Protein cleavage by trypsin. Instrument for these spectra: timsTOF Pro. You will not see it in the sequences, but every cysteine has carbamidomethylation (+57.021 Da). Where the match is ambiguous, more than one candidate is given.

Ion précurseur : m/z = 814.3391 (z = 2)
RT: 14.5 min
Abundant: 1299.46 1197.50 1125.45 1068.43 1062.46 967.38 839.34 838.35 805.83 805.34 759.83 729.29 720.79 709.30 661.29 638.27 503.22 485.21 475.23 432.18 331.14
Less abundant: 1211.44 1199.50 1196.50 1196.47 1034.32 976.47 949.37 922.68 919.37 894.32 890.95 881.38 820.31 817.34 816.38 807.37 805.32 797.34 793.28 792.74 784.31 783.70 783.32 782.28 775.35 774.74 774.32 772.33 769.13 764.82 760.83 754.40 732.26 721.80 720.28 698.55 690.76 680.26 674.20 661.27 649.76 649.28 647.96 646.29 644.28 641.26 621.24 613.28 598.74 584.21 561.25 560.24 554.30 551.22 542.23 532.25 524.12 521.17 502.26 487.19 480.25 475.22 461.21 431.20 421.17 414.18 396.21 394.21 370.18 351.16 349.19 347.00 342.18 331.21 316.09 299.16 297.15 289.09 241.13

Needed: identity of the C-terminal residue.
Arginine (R)

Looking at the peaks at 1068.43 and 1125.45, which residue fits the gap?
A difference of 57.02 is observed; it matches glycine (G), residue mass 57.02.

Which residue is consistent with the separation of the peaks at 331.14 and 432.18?
Difference 101.04, in line with threonine (T) (residue mass 101.05).

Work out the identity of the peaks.
y3 +VGR at 331.21, y5 +CM[Oxidation] at 638.27, y6 +A at 709.30, y7 +E at 838.35, y8 +E at 967.38, y9 +T at 1068.43, y10 +G at 1125.45, y11 +A at 1196.50, y11++ at 598.74, y12++ +T at 649.28, y13++ +C at 729.29, b3 +GIC at 331.14, b4 +T at 432.18, b5 +A at 503.22, b6 +G at 560.24, b7 +T at 661.29, b9 +EE at 919.37, y4-NH3 at 461.21, y5-NH3 at 621.24, y8-H2O at 949.37, y13-H2O++ at 720.28, y13-NH3++ at 720.79, b4-H2O at 414.18, b5-H2O at 485.21, b6-H2O at 542.23, b8-H2O at 772.33, a5 at 475.23, a6 at 532.25, prec-H2O++ at 805.34, prec-NH3++ at 805.83, y11 M+1 at 1197.50

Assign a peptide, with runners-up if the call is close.
GICTAGTEEACM[Oxidation]VGR
Confidence: 99%
Alternative assignments: none close

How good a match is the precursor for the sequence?
The m/z calculates to 814.3473, so the error is -10.0 ppm.

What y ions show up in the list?
y3, y5, y6, y7, y8, y9, y10, y11, y12 and y13.

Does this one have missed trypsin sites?
Zero.